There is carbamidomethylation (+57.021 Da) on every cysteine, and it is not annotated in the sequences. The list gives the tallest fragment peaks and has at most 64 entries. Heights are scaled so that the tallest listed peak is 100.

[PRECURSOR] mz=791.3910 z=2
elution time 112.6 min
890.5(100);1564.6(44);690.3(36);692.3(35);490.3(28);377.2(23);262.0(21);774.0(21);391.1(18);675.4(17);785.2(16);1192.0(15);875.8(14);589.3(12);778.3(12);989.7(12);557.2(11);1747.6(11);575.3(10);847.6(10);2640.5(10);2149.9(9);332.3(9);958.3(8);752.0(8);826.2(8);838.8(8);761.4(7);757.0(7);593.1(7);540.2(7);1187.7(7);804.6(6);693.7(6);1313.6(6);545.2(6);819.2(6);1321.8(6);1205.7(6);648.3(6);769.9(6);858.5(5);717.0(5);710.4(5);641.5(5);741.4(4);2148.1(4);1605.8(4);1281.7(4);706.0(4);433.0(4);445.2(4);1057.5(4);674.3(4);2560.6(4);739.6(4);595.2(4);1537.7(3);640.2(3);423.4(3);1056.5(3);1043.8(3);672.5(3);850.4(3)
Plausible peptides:
1. FNESDVSLTVLDDK [99%]
Modified residues: none
Calculated mass: 1580.7570 Da
Precursor mass error: +6.6 ppm
Explained intensity: 49%
Cleavages seen: 7 of 13
From protein: Uncharacterized protein (dnm_008810, A0A975BGH7)
Protein positions: 108-121
Species: Desulfonema magnum
Precursor neutral mass: 1580.767 Da
Residues the ladder does not order: F1-E3, S4-D5, S7-L8, D12-K14
Annotated peaks:
| m/z | ion |
|---|---|
| 262.0 | y_2 or b_2 |
| 377.2 | y_3 |
| 391.1 | b_3 |
| 490.3 | y_4 |
| 575.3 | b_5-H2O |
| 589.3 | y_5 |
| 593.1 | b_5 |
| 672.5 | y_6-H2O |
| 674.3 | b_6-H2O |
| 675.4 | b_6-NH3 |
| 690.3 | y_6 |
| 692.3 | b_6 |
| 761.4 | b_7-H2O |
| 890.5 | y_8 |
| 989.7 | y_9 |
| 1187.7 | b_11-H2O |
| 1205.7 | b_11 |

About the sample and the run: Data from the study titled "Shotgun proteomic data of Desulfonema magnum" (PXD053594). Derived from Desulfonema magnum str. Montpellier. Conditions of this sample: material: cells; medium: benzoate; extract: whole-cell lysate, in-solution tryptic digest (shotgun). The peptides come from proteins digested with trypsin. The experiment used Bruker Daltonics amaZon series as its mass spectrometer. Fragment tolerance: 0.5 m/z.